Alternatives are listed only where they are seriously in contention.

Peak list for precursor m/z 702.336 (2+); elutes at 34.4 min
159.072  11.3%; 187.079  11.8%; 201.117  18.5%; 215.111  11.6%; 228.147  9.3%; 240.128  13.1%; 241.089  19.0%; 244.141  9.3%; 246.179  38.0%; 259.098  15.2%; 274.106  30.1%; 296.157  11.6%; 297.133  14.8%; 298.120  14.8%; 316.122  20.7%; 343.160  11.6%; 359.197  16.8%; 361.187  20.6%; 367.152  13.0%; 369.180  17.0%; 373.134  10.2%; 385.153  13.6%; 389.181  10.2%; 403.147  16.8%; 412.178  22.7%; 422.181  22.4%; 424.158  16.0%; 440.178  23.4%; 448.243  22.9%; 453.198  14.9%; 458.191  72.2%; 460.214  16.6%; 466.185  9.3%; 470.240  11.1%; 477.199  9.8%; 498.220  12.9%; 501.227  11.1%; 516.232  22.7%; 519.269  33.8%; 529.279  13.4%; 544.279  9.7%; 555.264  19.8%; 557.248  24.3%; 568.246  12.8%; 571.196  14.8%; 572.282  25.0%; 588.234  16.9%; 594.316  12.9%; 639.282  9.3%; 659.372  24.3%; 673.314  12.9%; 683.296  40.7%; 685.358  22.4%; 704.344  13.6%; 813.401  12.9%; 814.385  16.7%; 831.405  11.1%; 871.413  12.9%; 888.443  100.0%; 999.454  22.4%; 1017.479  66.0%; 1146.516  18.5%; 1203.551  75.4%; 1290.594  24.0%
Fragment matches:
y2	246.179
internal PSAS	343.160
b4-H2O	369.180
internal GEEG	373.134
internal SGEE	403.147
y4	448.243
b5-H2O	498.220
b5	516.232
y5	519.269
b7-H2O	683.296
y7-H2O	685.358
y8-H2O	813.401
y8-NH3	814.385
y8	831.405
y9-NH3	871.413
y9	888.443
y10-H2O	999.454
y10	1017.479
y11	1146.516
y12	1203.551
y13	1290.594
First choice: LSGEEGQPSASDVK
Certainty: probable, 95%
Close rivals: LSGEEGQPSSGEVK (unlikely, 5%)
The evidence is split between these peptides.
Mods: none; Share of listed intensity explained: 46%; Order taken from the database: Q7-S9, S11-D12, V13-K14

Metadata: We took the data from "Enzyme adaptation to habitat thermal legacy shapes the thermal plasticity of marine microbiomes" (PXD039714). Recorded for this sample: organism: marine sediment microbial community; material: marine sediment proteome. Proteins were digested with trypsin. Analysis was carried out on TripleTOF 5600.